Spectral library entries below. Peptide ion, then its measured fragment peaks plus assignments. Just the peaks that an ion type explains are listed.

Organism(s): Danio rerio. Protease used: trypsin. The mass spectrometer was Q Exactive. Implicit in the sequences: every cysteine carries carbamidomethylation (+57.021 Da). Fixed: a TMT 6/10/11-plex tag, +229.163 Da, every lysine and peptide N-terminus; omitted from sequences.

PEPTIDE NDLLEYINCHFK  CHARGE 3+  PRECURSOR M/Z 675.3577
	110.072	38 H immonium
	136.076	27 Y immonium
	230.170	33 intact tag
	376.277	100 y1
	459.241	78 b2
	523.345	38 y2
	572.326	42 b3
	685.410	36 b4
	814.450	90 b5
Confidence in the match: 0.99

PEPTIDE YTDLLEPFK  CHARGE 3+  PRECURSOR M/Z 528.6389
	120.081	11 F immonium
	230.170	37 intact tag
	376.276	55 y1
	523.344	36 y2
	609.308	100 b3
	620.397	12 y3
	722.395	21 b4
Confidence in the match: 0.99

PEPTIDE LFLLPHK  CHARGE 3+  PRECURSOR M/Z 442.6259
	110.072	19 H immonium
	230.171	44 intact tag
	257.171	18 y2++
	343.255	77 b1
	376.276	52 y1
	490.324	100 b2
	513.335	52 y2
	603.409	57 b3
	610.387	14 y3
Confidence in the match: 0.99